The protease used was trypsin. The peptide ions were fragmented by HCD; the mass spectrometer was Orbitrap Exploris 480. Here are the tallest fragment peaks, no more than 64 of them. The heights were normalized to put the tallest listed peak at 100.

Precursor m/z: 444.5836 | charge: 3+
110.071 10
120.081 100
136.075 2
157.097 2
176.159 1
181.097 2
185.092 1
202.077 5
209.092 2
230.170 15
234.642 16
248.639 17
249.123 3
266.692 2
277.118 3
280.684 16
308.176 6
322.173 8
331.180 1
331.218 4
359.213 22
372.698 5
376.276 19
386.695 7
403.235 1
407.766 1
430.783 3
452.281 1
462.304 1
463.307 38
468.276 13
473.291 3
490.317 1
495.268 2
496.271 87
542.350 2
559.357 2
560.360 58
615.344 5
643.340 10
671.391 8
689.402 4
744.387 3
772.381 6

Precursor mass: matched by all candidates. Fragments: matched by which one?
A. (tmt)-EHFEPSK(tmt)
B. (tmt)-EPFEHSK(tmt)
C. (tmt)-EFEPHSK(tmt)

The answer is A, (tmt)-EHFEPSK(tmt). Matched b and y ions per candidate: 12 for A, 3 for B and 3 for C.

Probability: 99%
Assigned peaks:
* 110.07 = H immonium
* 120.08 = F immonium
* 157.10 = internal-PS-CO
* 185.09 = internal-PS
* 230.17 = cleaved tag
* 248.64 = b2++
* 249.12 = internal-FE-CO
* 277.12 = internal-FE
* 280.68 = y3++
* 322.17 = b3++
* 331.22 = a1
* 359.21 = b1
* 376.28 = y1
* 386.70 = b4++
* 463.31 = y2
* 468.28 = a2
* 496.27 = b2
* 542.35 = y3-H2O
* 560.36 = y3
* 615.34 = a3
* 643.34 = b3
* 671.39 = y4-H2O
* 689.40 = y4
* 744.39 = a4
* 772.38 = b4